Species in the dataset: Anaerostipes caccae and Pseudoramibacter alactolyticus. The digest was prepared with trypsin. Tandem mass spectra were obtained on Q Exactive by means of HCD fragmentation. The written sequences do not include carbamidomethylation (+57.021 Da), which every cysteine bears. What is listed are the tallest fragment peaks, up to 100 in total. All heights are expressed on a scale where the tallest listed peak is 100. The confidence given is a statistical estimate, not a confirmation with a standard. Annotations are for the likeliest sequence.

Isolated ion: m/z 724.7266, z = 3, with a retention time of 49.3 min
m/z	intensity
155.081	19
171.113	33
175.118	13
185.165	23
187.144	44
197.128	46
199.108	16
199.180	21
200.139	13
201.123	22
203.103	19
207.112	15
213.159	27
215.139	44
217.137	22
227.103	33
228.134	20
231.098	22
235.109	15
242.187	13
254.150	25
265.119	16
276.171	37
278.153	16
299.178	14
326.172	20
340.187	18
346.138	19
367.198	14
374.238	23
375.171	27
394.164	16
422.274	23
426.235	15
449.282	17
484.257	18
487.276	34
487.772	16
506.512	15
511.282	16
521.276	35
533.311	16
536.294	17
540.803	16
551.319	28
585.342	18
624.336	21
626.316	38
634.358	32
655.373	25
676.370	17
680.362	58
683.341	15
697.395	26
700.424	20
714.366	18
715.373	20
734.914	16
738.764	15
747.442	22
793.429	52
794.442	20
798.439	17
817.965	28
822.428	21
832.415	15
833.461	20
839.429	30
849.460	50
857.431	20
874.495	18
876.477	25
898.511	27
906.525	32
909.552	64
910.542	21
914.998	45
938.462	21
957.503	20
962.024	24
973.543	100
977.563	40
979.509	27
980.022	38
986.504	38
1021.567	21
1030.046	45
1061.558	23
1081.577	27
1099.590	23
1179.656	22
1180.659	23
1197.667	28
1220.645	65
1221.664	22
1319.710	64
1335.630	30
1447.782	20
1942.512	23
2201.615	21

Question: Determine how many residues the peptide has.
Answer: It contains 18 residues.

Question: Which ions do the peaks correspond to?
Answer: 422.274 = y3; 551.319 = y4; 680.362 = y5; 906.525 = y7; 977.563 = y8; 1220.645 = y10; 1319.710 = y11; 833.461 = y14^2; 914.998 = y15^2; 979.509 = y16^2; 1030.046 = y17^2; 215.139 = b2; 533.311 = y4-H2O; 197.128 = b2-H2O; 326.172 = b3-H2O; 187.144 = a2

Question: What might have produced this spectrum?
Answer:
  ITEYAFKVNEALIEEFKK: confident

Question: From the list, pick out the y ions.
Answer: y3, y4, y5, y7, y8, y10, y11, y14, y15, y16 and y17.

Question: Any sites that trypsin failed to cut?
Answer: It contains 2, located after K7 and K17.